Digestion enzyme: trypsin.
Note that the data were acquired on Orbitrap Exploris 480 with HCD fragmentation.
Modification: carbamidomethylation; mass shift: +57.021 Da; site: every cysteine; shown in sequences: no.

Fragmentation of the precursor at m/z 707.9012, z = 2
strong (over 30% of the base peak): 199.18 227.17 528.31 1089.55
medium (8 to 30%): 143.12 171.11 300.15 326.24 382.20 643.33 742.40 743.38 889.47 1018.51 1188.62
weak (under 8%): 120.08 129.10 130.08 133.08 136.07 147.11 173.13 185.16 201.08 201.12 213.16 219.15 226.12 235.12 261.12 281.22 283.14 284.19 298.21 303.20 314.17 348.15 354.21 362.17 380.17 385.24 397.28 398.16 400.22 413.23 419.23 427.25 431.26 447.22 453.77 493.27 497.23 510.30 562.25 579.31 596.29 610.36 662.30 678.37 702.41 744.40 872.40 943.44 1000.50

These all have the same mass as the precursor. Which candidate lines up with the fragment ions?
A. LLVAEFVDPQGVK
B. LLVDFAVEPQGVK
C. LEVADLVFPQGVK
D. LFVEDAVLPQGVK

LLVAEFVDPQGVK (A). b and y ions matched to peaks: 13 for A, 8 for B, 5 for C and 4 for D.

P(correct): 99%
Peak assignments:
  120.08 immonium F
  129.10 y1-H2O
  130.08 y1-NH3
  143.12 internal-VA-CO
  147.11 y1
  171.11 internal-VA
  185.16 internal-LV-CO
  199.18 a2
  201.08 internal-AE
  213.16 internal-LV
  226.12 internal-PQ
  227.17 b2
  283.14 internal-PQG
  284.19 internal-LVA
  300.15 internal-VAE
  303.20 y3
  326.24 b3
  348.15 internal-AEF
  362.17 internal-FVD
  382.20 internal-PQGV
  397.28 b4
  398.16 internal-DPQG
  413.23 internal-LVAE
  431.26 y4
  447.22 internal-VAEF
  528.31 y5
  643.33 y6
  742.40 y7
  889.47 y8
  1000.50 y9-H2O
  1018.51 y9
  1089.55 y10
  1188.62 y11